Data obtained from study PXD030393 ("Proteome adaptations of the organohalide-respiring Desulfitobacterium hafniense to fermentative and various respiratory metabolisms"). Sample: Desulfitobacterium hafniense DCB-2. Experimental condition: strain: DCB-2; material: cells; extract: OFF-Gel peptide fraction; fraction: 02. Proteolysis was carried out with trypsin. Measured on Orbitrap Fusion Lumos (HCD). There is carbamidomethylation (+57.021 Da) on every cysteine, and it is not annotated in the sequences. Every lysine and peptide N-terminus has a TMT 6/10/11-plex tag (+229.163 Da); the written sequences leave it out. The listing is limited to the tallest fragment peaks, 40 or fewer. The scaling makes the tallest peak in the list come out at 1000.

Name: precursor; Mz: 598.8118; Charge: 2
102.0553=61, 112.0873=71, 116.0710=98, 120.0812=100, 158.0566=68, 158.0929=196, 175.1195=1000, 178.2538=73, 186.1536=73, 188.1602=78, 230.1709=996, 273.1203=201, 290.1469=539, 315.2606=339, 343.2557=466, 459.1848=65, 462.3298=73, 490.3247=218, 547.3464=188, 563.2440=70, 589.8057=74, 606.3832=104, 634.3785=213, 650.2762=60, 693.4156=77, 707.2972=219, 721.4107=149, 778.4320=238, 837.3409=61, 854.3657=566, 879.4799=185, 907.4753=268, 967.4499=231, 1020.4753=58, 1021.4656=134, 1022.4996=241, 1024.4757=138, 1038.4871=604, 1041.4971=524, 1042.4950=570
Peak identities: 175.12 [y1 +R]; 290.15 [y2 +D]; 563.24 [y5 +SGE]; 650.28 [y6 +S]; 707.30 [y7 +G]; 854.37 [y8 +F]; 343.26 [b1 +L]; 490.32 [b2 +F]; 547.35 [b3 +G]; 634.38 [b4 +S]; 721.41 [b5 +S]; 778.43 [b6 +G]; 907.48 [b7 +E]; 1022.50 [b8 +D]; 158.09 [y1-NH3]; 273.12 [y2-NH3]; 459.18 [y4-NH3]; 837.34 [y8-NH3]; 315.26 [a1]; 462.33 [a2]; 606.38 [a4]; 693.42 [a5]; 879.48 [a7]; 589.81 [prec-H2O 2+]; 102.06 [E immonium]; 112.09 [R-NH3 immonium]; 120.08 [F immonium]; 230.17 [cleaved tag]
Candidate peptides:
1. LFGSSGEDR	confident
PTMs: only the fixed ones
Elemental formula: C48[13C]4H82N13[15N]O18
Calculated mass: 1195.6036 Da
Precursor mass error: +4.5 ppm
Explained intensity: 73%
Bonds covered: 8 of 8
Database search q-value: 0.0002
From protein: Flagellar hook-associated protein 2 (Dhaf_4166, B8FTT2)
Protein positions: 410-418
Observed mass: 1195.609 Da